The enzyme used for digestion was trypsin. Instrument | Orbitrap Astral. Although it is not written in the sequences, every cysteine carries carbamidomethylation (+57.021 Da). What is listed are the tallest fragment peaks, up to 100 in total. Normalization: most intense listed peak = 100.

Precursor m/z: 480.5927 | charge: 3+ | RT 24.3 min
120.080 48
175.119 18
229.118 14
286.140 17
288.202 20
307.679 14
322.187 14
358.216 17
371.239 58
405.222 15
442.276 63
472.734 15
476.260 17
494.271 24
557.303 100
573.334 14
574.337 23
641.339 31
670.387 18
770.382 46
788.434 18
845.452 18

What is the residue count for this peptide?
13 amino acid residues.

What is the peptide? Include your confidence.
#1 ALHTAFELDAPVR (confidence 0.99)

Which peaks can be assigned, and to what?
y1 175.119, y3 371.239, y4 442.276, y5 557.303, y6 670.387, b3 322.187, b5 494.271, b6 641.339, b7 770.382, b4-H2O 405.222, b5-H2O 476.260, internal LD 229.118, immonium F 120.080

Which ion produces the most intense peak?
The identity of the m/z 557.303 peak is y5: the last 5 residues (DAPVR), charge 1+.